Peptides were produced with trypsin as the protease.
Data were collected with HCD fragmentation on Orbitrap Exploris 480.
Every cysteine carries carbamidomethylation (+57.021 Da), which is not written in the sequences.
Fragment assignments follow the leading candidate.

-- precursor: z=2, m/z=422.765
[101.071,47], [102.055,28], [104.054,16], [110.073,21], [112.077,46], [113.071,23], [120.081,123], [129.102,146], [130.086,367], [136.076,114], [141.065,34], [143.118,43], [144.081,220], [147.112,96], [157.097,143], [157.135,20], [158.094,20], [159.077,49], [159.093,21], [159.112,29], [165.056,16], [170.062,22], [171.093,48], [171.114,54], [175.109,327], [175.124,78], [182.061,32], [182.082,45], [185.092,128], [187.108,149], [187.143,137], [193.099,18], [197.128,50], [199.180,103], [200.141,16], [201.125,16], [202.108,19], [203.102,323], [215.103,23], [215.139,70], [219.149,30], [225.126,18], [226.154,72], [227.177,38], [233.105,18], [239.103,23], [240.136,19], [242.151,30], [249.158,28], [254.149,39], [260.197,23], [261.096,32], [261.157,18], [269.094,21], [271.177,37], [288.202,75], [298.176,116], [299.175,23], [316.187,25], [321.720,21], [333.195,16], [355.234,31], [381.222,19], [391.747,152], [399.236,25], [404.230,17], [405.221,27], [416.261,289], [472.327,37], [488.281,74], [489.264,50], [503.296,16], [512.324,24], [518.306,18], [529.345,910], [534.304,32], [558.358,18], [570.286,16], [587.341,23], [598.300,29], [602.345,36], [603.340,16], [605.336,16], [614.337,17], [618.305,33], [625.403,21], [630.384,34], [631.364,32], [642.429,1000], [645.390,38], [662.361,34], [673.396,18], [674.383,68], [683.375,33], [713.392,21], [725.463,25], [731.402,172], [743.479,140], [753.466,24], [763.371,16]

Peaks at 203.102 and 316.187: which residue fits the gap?
A gap of 113.085 fits leucine or isoleucine (L/I), residue mass 113.084.

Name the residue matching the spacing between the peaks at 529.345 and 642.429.
Peak-to-peak difference 113.084; matches leucine or isoleucine (L/I), residue mass 113.084.

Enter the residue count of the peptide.
The peptide is 7 residues long.

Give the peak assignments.
immonium Q	101.071
y1-NH3	158.094
a2	175.109
b2-H2O	185.092
int. TI-CO	187.143
int. TI-H2O	197.128
int. IL-CO	199.180
b2	203.102
int. TI	215.139
int. IL	227.177
int. LQ	242.151
y2-NH3	271.177
y2	288.202
b3-H2O	298.176
b3	316.187
y5++	321.720
int. ILQ	355.234
y3-NH3	399.236
y3	416.261
y4-NH3	512.324
y4	529.345
y5-NH3	625.403
y5	642.429
y6-H2O	725.463
y6	743.479

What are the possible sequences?
TTILQIR
Confidence: 0.98

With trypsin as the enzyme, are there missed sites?
Zero missed sites.